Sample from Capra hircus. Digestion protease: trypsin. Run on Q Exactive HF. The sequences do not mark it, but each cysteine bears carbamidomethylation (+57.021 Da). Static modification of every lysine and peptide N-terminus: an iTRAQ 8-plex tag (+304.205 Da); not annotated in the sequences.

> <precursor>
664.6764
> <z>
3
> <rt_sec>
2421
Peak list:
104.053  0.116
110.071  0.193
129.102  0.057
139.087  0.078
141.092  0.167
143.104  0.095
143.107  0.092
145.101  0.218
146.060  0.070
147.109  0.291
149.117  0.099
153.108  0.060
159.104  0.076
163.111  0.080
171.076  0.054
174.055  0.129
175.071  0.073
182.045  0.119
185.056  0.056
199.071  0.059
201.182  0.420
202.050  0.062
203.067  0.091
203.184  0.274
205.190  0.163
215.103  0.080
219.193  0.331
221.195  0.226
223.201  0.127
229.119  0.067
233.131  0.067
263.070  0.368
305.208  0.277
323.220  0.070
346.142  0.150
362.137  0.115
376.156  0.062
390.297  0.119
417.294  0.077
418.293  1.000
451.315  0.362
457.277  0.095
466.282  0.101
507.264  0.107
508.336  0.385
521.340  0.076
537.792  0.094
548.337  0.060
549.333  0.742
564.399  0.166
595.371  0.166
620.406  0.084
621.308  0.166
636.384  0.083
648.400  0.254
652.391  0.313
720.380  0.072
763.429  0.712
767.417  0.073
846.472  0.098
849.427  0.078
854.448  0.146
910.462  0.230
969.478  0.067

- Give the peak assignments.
  451.315: y1 +K | 508.336: y2 +G | 595.371: y3 +S | 652.391: y4 +G | 767.417: y5 +D | 854.448: y6 +S | 969.478: y7 +D | 418.293: b1 +I | 549.333: b2 +M | 648.400: b3 +V | 763.429: b4 +D | 910.462: b5 +M(+15.99) | 390.297: a1 | 521.340: a2 | 620.406: a3 | 175.071: int(DS-CO) | 185.056: int(DS-H2O) | 203.067: int(DS) | 215.103: int(VD) | 229.119: int(LD) | 263.070: int(DM(+15.99)) | 346.142: int(MVD) | 362.137: int(VDM(+15.99)) | 104.053: imm M

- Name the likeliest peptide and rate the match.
  1. IMVDM(+15.99)LDSDGSGK 0.99

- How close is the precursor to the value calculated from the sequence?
  Theory gives m/z 664.6794; the error is then -4.6 ppm.